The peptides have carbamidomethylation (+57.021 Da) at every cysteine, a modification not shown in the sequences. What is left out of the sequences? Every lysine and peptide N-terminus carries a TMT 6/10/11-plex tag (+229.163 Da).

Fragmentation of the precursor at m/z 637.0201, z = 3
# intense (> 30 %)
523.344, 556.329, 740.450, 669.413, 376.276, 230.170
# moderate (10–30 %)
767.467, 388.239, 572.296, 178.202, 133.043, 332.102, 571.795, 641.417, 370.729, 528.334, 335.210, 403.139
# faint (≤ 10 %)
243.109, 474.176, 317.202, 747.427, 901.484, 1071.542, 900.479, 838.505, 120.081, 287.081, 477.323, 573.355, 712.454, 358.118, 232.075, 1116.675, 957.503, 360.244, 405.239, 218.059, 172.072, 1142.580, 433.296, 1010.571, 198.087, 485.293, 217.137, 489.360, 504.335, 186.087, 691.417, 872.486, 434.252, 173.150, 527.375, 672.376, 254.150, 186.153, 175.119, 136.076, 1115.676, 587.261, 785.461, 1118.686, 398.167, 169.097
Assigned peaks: y1 +K 376.276 | y2 +F 523.344 | y4 +MI 767.467 | y5 +A 838.505 | b1 +S 317.202 | b2 +A 388.239 | b3 +P 485.293 | b4 +A 556.329 | b5 +L 669.413 | b6 +A 740.450 | b7 +C 900.479 | b8 +G 957.503 | b9 +N 1071.542 | b10 +A 1142.580 | a2 360.244 | a4 528.334 | a5 641.417 | a6 712.454 | a7 872.486 | internal AP 169.097 | internal GN 172.072 | internal NA 186.087 | internal CG 218.059 | internal AC 232.075 | internal GNA 243.109 | internal CGN 332.102 | internal ACGN 403.139 | F immonium 120.081 | C(cam) immonium 133.043 | intact tag 230.170 | b7 M+1 901.484
Peptide: SAPALACGNAMIFK
Match probability: 99%
Formula: C79[13C]8H143N19[15N]2O22S2 | Monoisotopic mass: 1908.0367 Da | Share of listed intensity explained: 76% | Bonds covered: 12 of 13 | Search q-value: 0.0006 | Precursor neutral mass: 1908.038 Da | Order not fixed by the main ion series: M11-I12

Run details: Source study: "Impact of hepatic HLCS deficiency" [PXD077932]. Sample species: Mus musculus. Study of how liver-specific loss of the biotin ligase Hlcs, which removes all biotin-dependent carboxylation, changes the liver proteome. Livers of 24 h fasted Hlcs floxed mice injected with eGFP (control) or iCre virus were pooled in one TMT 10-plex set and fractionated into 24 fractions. Sample details: run type: fraction series; material: liver; genotype: Hlcs floxed; time: 24 h fasted; tmt mix: eGFP-injected control and iCre-injected Hlcs liver knockout; fraction: 11. The protease used was trypsin. Fragmentation: HCD; instrument: Orbitrap Fusion Lumos.